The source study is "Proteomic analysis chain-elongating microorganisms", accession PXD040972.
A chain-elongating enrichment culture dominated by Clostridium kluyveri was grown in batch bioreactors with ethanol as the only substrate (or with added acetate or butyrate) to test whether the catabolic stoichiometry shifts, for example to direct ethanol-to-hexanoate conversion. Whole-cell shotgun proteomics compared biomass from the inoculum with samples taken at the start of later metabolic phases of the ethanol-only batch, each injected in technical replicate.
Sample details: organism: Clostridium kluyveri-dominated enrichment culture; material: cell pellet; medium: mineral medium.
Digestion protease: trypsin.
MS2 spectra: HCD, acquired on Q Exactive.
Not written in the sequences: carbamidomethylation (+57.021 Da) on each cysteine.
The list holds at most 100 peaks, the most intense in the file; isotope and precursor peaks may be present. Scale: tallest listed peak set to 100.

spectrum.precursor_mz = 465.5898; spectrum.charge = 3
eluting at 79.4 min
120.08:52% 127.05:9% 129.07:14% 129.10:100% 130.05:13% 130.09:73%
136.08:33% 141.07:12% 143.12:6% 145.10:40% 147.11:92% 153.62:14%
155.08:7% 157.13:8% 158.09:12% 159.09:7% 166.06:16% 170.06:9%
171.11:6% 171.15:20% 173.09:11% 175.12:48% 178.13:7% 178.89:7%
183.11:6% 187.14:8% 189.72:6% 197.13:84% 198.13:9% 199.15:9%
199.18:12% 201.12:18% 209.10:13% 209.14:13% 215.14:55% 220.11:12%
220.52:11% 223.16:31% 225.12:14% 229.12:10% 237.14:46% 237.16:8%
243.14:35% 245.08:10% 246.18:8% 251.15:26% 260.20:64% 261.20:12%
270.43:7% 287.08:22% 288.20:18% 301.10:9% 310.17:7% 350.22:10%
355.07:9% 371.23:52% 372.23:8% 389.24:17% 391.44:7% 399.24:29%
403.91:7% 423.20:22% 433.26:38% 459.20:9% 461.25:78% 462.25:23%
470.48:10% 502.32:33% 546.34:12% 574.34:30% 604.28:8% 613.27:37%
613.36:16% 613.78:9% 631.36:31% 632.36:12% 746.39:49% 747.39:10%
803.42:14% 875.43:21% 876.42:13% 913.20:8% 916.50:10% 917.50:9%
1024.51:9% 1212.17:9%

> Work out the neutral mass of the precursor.
M = (m/z − 1.00728) × 3 = 1393.748 Da.

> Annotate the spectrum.
147.11 = y1, 260.20 = y2, 389.24 = y3, 502.32 = y4, 631.36 = y5, 746.39 = y6, 803.42 = y7, 916.50 = y8, 243.14 = b2, 129.10 = y1-18, 130.09 = y1-17, 371.23 = y3-18, 613.36 = y5-18, 225.12 = b2-18, 461.25 = b4-18, 574.34 = b5-18, 875.43 = b8-18, 215.14 = a2, 350.22 = internal LVH, 423.20 = internal HLGD, 261.20 = y2 isotope, 372.23 = y3-18 isotope, 462.25 = b4-18 isotope, 632.36 = y5 isotope, 747.39 = y6 isotope, 917.50 = y8 isotope

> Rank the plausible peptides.
ELVHLGDELELK (very high)

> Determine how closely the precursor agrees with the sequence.
The calculated m/z comes out at 465.5890, for an error of +1.6 ppm.

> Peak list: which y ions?
y1, y2, y3, y4, y5, y6, y7 and y8.

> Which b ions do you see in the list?
b2.

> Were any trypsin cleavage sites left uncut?
Missed cleavages: none.